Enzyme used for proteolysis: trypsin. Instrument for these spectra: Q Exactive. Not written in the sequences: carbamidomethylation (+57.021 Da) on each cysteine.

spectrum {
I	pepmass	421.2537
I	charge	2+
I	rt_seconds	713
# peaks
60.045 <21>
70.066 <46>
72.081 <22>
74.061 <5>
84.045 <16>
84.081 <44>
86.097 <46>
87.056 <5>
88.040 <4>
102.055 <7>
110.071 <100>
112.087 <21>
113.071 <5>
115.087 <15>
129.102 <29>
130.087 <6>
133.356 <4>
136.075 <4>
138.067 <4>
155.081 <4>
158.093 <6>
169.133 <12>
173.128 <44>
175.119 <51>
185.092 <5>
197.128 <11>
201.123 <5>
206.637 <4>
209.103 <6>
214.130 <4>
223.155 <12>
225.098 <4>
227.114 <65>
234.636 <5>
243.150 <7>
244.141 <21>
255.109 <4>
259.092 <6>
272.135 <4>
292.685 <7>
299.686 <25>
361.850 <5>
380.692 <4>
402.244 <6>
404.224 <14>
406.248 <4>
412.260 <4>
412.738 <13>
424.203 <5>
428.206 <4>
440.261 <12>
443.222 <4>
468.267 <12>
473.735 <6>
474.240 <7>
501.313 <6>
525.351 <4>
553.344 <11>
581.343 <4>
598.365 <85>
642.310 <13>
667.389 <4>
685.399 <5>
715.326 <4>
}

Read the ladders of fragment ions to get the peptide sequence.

Precursor (2+) at m/z 421.2537: neutral mass 840.493 Da.

y ladder (C-terminus first), start = water + proton (19.018):
y1 175.119: +156.101 = R
y3 402.244: +227.125 = a gap (could be A + R, or L/I + N, or Q + V, in either order)
y4 501.313: +99.069 = V
y5 598.365: +97.052 = P
Taking the last y ion from MH+ leaves 243.14 = a gap (could be D + K, or R + S, in either order)

Stepping through the b ions from the N-terminus, beginning from a proton (1.007):
b2 244.141: +243.134 = a gap (could be D + K, or R + S, in either order)
b4 440.261: +196.120 = a gap (could be P + V, in either order)
b5 553.344: +113.083 = L/I
b6 667.389: +114.045 = N
Between the last b ion and the whole peptide (MH+ - H2O): 156.10 = R

From these steps alone: [243.134]PVLNR. Mass does not tell L from I, so L stands for either.

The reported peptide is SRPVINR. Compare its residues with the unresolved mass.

243.134 = SR (calculated 243.133)
Calculated mass 840.493 Da; observed 840.493 Da.

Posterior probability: 0.99
Ions assigned: 175.119 -> y1 | 402.244 -> y3 | 501.313 -> y4 | 598.365 -> y5 | 299.686 -> y5²⁺ | 244.141 -> b2 | 440.261 -> b4 | 553.344 -> b5 | 667.389 -> b6 | 158.093 -> y1-NH3 | 272.135 -> y2-NH3 | 581.343 -> y5-NH3 | 227.114 -> b2-NH3 | 60.045 -> a1 | 525.351 -> a5 | 412.738 -> prec-NH3²⁺ | 169.133 -> internal-PV-CO | 197.128 -> internal-PV | 70.066 -> imm(P) | 72.081 -> imm(V) | 86.097 -> imm(L/I) | 87.056 -> imm(N) | 112.087 -> imm(R-NH3)